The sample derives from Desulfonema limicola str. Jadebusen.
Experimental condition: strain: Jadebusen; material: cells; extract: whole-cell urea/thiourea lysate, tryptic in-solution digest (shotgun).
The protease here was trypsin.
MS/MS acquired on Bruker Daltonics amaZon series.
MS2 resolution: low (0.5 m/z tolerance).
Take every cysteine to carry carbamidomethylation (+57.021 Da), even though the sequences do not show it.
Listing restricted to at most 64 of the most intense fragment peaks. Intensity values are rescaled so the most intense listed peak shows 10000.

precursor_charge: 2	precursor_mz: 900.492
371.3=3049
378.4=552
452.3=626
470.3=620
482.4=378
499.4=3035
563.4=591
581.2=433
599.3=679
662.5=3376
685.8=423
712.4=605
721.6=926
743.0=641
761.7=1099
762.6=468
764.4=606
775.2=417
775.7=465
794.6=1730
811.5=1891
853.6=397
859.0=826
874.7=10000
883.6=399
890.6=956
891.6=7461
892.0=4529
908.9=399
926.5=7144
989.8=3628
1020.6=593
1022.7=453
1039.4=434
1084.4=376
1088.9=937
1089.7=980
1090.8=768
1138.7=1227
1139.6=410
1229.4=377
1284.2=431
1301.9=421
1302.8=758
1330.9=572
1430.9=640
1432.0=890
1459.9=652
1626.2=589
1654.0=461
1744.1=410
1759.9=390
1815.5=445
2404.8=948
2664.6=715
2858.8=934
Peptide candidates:
1. [Gln->pyro-Glu]-QTKEELVDLVYKPVR [99%]
Monoisotopic mass: 1798.9829 Da; Share of listed intensity explained: 70%; Bonds covered: 11 of 14; From protein: AprA (aprA, A6YCU1); Precursor neutral mass: 1798.969 Da; Order not fixed by the main ion series: Q1-T2, P13-R15
Assigned peaks:
371.3=3049 y3
378.4=552 none
452.3=626 b4-H2O
470.3=620 b4
482.4=378 y4-NH3
499.4=3035 y4
563.4=591 none
581.2=433 b5-H2O
599.3=679 b5
662.5=3376 y5
685.8=423 none
712.4=605 b6
721.6=926 y12-H2O^2+
743.0=641 none
761.7=1099 y6
762.6=468 y6 isotope
764.4=606 none
775.2=417 none
775.7=465 none
794.6=1730 y13^2+
811.5=1891 b7
853.6=397 none
859.0=826 none
874.7=10000 y7
883.6=399 none
890.6=956 none
891.6=7461 precursor-H2O^2+
892.0=4529 none
908.9=399 none
926.5=7144 b8
989.8=3628 y8
1020.6=593 none
1022.7=453 b9-NH3
1039.4=434 none
1084.4=376 none
1088.9=937 y9
1089.7=980 none
1090.8=768 none
1138.7=1227 b10
1139.6=410 b10 isotope
1229.4=377 none
1284.2=431 none
1301.9=421 b11
1302.8=758 none
1330.9=572 y11
1430.9=640 none
1432.0=890 none
1459.9=652 y12
1626.2=589 none
1654.0=461 none
1744.1=410 none
1759.9=390 none
1815.5=445 none
2404.8=948 none
2664.6=715 none
2858.8=934 none